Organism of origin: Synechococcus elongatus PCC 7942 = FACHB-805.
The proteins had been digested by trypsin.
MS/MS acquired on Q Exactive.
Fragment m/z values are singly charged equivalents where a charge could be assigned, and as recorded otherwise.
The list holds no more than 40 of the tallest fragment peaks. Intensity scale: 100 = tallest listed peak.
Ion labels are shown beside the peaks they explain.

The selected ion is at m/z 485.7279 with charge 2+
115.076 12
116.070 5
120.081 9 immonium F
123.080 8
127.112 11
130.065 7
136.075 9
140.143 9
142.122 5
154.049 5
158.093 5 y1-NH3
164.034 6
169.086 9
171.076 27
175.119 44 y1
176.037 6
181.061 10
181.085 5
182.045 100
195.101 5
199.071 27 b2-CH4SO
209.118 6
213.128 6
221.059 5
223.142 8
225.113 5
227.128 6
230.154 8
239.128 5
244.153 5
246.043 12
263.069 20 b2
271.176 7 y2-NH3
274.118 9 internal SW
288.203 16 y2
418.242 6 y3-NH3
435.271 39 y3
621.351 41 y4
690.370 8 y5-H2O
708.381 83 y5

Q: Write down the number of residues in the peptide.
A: 7 residues.

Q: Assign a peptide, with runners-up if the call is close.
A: DM[Oxidation]SWFLR (0.99)

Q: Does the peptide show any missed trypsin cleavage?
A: No site was missed.

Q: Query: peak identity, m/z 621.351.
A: What appears at m/z 621.351 is y4, namely the last 4 residues (WFLR), charge 1+.